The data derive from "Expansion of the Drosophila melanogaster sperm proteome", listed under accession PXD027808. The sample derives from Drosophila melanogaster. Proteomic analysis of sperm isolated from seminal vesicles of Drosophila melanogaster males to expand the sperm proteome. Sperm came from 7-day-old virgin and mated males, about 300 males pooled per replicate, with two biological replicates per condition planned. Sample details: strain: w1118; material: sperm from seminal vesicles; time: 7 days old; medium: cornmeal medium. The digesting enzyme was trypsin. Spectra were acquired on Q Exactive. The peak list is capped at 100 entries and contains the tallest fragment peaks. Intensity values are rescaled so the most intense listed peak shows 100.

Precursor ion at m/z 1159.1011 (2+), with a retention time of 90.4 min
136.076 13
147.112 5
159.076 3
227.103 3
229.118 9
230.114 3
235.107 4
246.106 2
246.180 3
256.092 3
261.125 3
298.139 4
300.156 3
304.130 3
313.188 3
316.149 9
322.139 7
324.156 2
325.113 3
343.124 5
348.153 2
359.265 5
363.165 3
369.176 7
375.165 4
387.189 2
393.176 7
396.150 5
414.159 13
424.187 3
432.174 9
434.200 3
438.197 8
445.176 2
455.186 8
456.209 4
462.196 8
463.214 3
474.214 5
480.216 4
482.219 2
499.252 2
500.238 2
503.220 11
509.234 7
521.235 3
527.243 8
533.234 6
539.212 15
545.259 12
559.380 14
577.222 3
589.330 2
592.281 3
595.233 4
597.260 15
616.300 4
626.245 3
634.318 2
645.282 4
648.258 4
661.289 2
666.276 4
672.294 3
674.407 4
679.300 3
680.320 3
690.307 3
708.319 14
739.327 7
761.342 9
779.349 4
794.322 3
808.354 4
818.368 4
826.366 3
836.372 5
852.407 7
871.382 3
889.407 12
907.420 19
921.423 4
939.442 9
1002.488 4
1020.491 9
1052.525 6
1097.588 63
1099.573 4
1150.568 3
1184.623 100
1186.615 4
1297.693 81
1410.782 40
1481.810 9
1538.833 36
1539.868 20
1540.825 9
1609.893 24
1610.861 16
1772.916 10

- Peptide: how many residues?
  22 residues long.

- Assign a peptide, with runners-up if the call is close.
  {"LDSASAYAGAIISPYYDSLLVK": "very high, 99%"}

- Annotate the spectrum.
    147.112 y1
  246.180 y2
  359.265 y3
  559.380 y5
  674.407 y6
  1097.588 y9
  1184.623 y10
  1297.693 y11
  1410.782 y12
  1481.810 y13
  1538.833 y14
  1609.893 y15
  1772.916 y16
  229.118 b2
  316.149 b3
  387.189 b4
  474.214 b5
  545.259 b6
  708.319 b7
  779.349 b8
  836.372 b9
  907.420 b10
  1020.491 b11
  298.139 b3-H2O
  369.176 b4-H2O
  456.209 b5-H2O
  527.243 b6-H2O
  690.307 b7-H2O
  761.342 b8-H2O
  818.368 b9-H2O
  889.407 b10-H2O
  1002.488 b11-H2O
  680.320 a7
  1150.568 prec-NH3^2+
  159.076 int. SA
  230.114 int. ASA
  235.107 int. AY
  246.106 int. SAS
  261.125 int. PY
  304.130 int. SAY-H2O
  313.188 int. AGAI
  322.139 int. SAY
  348.153 int. SPY
  363.165 int. AYAG
  393.176 int. ASAY
  424.187 int. PYY
  539.212 int. PYYD
  626.245 int. PYYDS
  739.327 int. PYYDSL
  136.076 imm. Y

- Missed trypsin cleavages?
  The peptide contains none.

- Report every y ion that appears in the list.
  y1, y2, y3, y5, y6, y9, y10, y11, y12, y13, y14, y15 and y16.